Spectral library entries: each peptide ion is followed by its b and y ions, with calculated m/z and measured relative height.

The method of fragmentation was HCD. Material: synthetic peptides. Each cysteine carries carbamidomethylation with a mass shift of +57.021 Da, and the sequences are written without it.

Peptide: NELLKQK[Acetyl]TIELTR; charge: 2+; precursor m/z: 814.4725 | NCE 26
1271.768 [0.38] "y10"
1158.684 [0.73] "y9"
1030.589 [1.00] "y8"
902.531 [0.40] "y7"
896.520 [0.11] "b7"
757.451 [0.12] "y12++"
732.425 [0.25] "y6"
726.414 [0.07] "b6"
692.930 [0.57] "y11++"
636.388 [0.35] "y10++"
579.846 [0.29] "y9++"
518.293 [0.19] "y4"
470.261 [0.29] "b4"
389.251 [0.22] "y3"
357.177 [0.73] "b3"
244.093 [0.40] "b2"
175.119 [0.08] "y1"

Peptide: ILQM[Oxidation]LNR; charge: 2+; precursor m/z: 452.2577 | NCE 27
790.424 [0.33] "y6"
677.340 [1.00] "y5"
549.281 [0.34] "y4"
502.269 [0.03] "b4"
402.246 [0.15] "y3"
395.716 [0.29] "y6++"
355.234 [0.05] "b3"
339.174 [0.25] "y5++"
289.162 [0.11] "y2"
227.175 [0.26] "b2"
175.119 [0.05] "y1"

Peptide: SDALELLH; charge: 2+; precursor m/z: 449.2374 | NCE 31
810.436 [0.08] "y7"
695.409 [0.67] "y6"
624.372 [0.59] "y5"
511.287 [0.74] "y4"
387.187 [0.05] "b4"
382.245 [0.23] "y3"
348.208 [0.05] "y6++"
312.689 [0.06] "y5++"
274.103 [0.68] "b3"
269.161 [0.41] "y2"
203.066 [1.00] "b2"
156.077 [0.94] "y1"

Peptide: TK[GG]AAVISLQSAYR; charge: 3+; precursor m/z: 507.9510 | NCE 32
937.510 [0.02] "y8"
898.536 [0.03] "b8"
824.426 [0.46] "y7"
785.452 [0.25] "b7"
737.394 [0.27] "y6"
698.420 [0.19] "b6"
624.310 [1.00] "y5"
585.336 [0.62] "b5"
496.251 [0.86] "y4"
486.267 [0.13] "b4"
415.230 [0.05] "b3"
409.219 [0.17] "y3"
393.229 [0.04] "b7++"
344.193 [0.05] "b2"
338.182 [0.10] "y2"
312.659 [0.03] "y5++"
248.629 [0.01] "y4++"
208.119 [0.01] "b3++"
175.119 [0.14] "y1"

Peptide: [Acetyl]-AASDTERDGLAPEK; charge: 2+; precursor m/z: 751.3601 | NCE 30
1388.665 [0.01] "y13"
1355.607 [0.10] "b13"
1317.628 [0.03] "y12"
1230.596 [0.04] "y11"
1129.512 [0.84] "b11"
1115.569 [0.03] "y10"
1058.475 [0.23] "b10"
1014.521 [0.02] "y9"
945.391 [0.12] "b9"
888.369 [0.11] "b8"
885.479 [0.03] "y8"
773.342 [0.03] "b7"
729.378 [0.03] "y7"
694.836 [0.08] "y13++"
659.318 [0.07] "y12++"
615.802 [0.01] "y11++"
614.351 [0.08] "y6"
558.288 [0.14] "y10++"
488.199 [0.02] "b5"
473.199 [0.02] "b9++"
444.245 [0.18] "y4"
443.243 [0.03] "y8++"
373.208 [1.00] "y3"
276.155 [0.08] "y2"
272.124 [0.02] "b3"
185.092 [0.08] "b2"
147.113 [0.20] "y1"

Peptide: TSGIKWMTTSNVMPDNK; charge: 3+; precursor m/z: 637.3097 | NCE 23
1207.578 [0.10] "b11"
1093.535 [0.03] "b10"
1006.503 [0.11] "b9"
1005.467 [0.05] "y9"
905.455 [0.16] "b8"
904.937 [0.02] "y16++"
904.419 [0.15] "y8"
861.421 [0.15] "y15++"
832.910 [0.02] "y14++"
817.387 [0.27] "y7"
804.407 [0.13] "b7"
776.368 [0.05] "y13++"
719.347 [0.02] "b13++"
703.344 [0.24] "y6"
653.827 [0.43] "b12++"
604.276 [1.00] "y5"
553.761 [0.02] "y10++"
547.271 [0.07] "b10++"
503.755 [0.05] "b9++"
503.237 [0.05] "y9++"
473.235 [0.74] "y4"
453.231 [0.02] "b8++"
452.713 [0.05] "y8++"
409.197 [0.03] "y7++"
359.193 [0.05] "b4"
302.642 [0.02] "y5++"
261.156 [0.10] "y2"
246.108 [0.02] "b3"
189.087 [0.13] "b2"
147.113 [0.02] "y1"

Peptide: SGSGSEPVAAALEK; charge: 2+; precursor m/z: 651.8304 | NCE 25
1158.600 [0.01] "y12"
1071.568 [0.11] "y11"
1014.547 [0.12] "y10"
927.515 [0.18] "y9"
914.421 [0.01] "b11"
843.384 [0.02] "b10"
798.472 [1.00] "y8"
772.347 [0.01] "b9"
701.419 [0.03] "y7"
701.310 [0.02] "b8"
602.351 [0.09] "y6"
579.804 [0.05] "y12++"
531.314 [0.06] "y5"
505.189 [0.12] "b6"
460.277 [0.08] "y4"
399.740 [0.07] "y8++"
389.239 [0.04] "y3"
376.146 [0.04] "b5"
289.114 [0.05] "b4"
276.155 [0.04] "y2"
232.093 [0.07] "b3"
147.113 [0.03] "y1"
145.061 [0.05] "b2"

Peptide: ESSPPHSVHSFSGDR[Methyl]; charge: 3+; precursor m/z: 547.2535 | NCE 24
819.374 [0.03] "y7"
755.855 [0.10] "y14++"
712.339 [0.58] "y13++"
682.315 [0.28] "y6"
668.823 [1.00] "y12++"
620.297 [0.61] "y11++"
595.283 [0.14] "y5"
571.771 [0.16] "y10++"
523.239 [0.05] "b10++"
503.241 [0.16] "y9++"
479.723 [0.04] "b9++"
459.725 [0.04] "y8++"
448.215 [0.12] "y4"
410.191 [0.05] "y7++"
361.183 [0.02] "y3"
304.114 [0.03] "b3"
217.082 [0.11] "b2"
189.135 [0.12] "y1"

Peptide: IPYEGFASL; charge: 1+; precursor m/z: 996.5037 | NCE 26
883.420 [0.95] "y8"
865.409 [0.51] "b8"
786.367 [0.11] "y7"
778.377 [1.00] "b7"
707.340 [0.68] "b6"
623.304 [0.20] "y6"
560.271 [0.28] "b5"
503.250 [0.49] "b4"
494.261 [0.04] "y5"
437.239 [0.02] "y4"
374.207 [0.12] "b3"
290.171 [0.03] "y3"
219.134 [0.02] "y2"
211.144 [0.15] "b2"

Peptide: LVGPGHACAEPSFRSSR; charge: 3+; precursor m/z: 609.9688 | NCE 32
992.462 [0.05] "b10"
857.908 [0.08] "y16++"
836.437 [0.05] "y7"
808.373 [1.00] "y15++"
779.863 [0.19] "y14++"
731.336 [0.19] "y13++"
702.826 [0.15] "y12++"
634.296 [0.48] "y11++"
598.777 [0.19] "y10++"
561.314 [0.04] "b6"
518.762 [0.05] "y9++"
418.722 [0.47] "y7++"
270.181 [0.04] "b3"
213.160 [0.09] "b2"
175.119 [0.04] "y1"